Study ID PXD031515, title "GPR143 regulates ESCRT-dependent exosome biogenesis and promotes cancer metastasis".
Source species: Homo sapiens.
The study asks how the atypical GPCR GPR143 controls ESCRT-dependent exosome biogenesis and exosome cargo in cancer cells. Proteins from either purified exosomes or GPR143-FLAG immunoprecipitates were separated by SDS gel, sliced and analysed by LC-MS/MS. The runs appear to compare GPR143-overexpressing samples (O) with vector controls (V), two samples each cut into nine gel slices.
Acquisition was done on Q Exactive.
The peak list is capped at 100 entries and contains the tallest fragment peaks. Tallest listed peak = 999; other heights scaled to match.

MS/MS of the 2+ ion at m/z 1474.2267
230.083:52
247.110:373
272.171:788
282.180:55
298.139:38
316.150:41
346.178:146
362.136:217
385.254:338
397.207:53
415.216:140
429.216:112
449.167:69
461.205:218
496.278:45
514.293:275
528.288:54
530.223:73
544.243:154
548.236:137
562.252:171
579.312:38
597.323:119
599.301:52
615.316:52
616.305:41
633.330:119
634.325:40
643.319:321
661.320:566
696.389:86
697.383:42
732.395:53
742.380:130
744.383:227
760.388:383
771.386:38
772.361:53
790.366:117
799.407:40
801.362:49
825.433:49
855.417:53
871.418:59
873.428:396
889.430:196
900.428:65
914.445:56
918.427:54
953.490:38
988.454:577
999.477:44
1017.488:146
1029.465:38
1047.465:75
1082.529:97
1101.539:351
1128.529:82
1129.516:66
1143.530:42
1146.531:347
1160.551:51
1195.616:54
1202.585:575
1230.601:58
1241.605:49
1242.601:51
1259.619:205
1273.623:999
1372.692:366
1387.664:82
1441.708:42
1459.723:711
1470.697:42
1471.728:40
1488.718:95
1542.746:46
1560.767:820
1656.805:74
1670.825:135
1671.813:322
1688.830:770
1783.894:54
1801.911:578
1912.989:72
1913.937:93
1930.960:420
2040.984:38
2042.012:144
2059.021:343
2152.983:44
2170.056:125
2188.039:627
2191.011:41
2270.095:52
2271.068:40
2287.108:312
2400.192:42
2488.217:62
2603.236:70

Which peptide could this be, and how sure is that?
VM[Oxidation]VDSLVEQEIQTSVATLDETEELPR - 99%

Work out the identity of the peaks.
247.110 = b2, 272.171 = y2, 282.180 = b3-CH4SO, 298.139 = DSL-H2O internal, 316.150 = DSL internal, 346.178 = b3, 362.136 = M[Oxidation]VD internal, 385.254 = y3, 397.207 = b4-CH4SO, 415.216 = VDSL internal, 449.167 = M[Oxidation]VDS internal, 461.205 = b4, 496.278 = y4-H2O, 514.293 = y4, 530.223 = b5-H2O, 548.236 = b5, 597.323 = b6-CH4SO, 633.330 = a6, 634.325 = a6 isotope, 661.320 = b6, 696.389 = b7-CH4SO, 697.383 = b7-CH4SO isotope, 732.395 = a7, 742.380 = b7-H2O, 744.383 = y6, 760.388 = b7, 825.433 = b8-CH4SO, 855.417 = y7-H2O, 871.418 = b8-H2O, 873.428 = y7, 889.430 = b8, 953.490 = b9-CH4SO, 988.454 = y8, 999.477 = b9-H2O, 1017.488 = b9, 1082.529 = b10-CH4SO, 1101.539 = y9, 1128.529 = b10-H2O, 1129.516 = b10-H2O isotope, 1146.531 = b10, 1195.616 = b11-CH4SO, 1202.585 = y10, 1241.605 = b11-H2O, 1242.601 = b11-H2O isotope, 1259.619 = b11, 1273.623 = y11, 1372.692 = y12, 1387.664 = b12, 1441.708 = y13-H2O, 1459.723 = y13, 1470.697 = b13-H2O, 1488.718 = b13, 1542.746 = y14-H2O, 1560.767 = y14, 1656.805 = b15-H2O, 1670.825 = y15-H2O, 1671.813 = y15-NH3, 1688.830 = y15, 1783.894 = y16-H2O, 1801.911 = y16, 1913.937 = y17-NH3, 1930.960 = y17, 2040.984 = y18-H2O, 2059.021 = y18, 2170.056 = y19-H2O, 2188.039 = y19, 2270.095 = y20-NH3, 2271.068 = y20-NH3 isotope, 2287.108 = y20, 2400.192 = y21

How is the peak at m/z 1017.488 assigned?
Peak m/z 1017.488 -> b9: the first 9 residues (VMVDSLVEQ), charge 1+.

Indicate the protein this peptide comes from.
Nuclear pore complex protein Nup107 (NUP107, P57740), residues 455 to 480.